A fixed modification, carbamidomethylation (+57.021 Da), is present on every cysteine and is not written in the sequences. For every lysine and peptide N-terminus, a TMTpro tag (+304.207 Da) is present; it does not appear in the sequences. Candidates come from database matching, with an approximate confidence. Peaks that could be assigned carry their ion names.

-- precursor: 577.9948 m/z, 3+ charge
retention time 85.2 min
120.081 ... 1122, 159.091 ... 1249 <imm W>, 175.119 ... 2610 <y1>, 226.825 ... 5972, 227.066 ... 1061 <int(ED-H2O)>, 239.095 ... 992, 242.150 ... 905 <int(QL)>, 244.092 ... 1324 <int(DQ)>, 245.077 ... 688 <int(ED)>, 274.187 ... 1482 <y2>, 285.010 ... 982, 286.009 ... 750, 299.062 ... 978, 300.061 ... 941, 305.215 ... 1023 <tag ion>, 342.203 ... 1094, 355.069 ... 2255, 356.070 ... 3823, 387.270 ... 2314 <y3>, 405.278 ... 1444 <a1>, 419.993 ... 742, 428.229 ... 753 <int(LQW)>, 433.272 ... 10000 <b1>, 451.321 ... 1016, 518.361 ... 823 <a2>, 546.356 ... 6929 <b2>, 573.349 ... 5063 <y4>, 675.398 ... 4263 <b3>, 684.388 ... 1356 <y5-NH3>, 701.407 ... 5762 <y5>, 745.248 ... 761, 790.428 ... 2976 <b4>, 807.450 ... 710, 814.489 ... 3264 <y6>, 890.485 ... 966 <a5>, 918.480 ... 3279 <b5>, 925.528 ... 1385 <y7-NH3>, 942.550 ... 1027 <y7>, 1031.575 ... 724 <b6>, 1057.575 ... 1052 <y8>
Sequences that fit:
1. QLEDQLQWLVR - 99%
Modifications: only the fixed ones | Formula: C72[13C]7H127N19[15N]2O22 | Precursor mass error: -0.8 ppm | Intensity explained: 74% | Bonds covered: 10 of 10

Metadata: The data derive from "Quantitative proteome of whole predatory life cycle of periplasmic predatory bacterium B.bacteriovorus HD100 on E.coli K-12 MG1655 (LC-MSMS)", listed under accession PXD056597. Taxonomy: Bdellovibrio bacteriovorus HD100. Digestion of the proteins employed trypsin. Spectra from Orbitrap Fusion Lumos.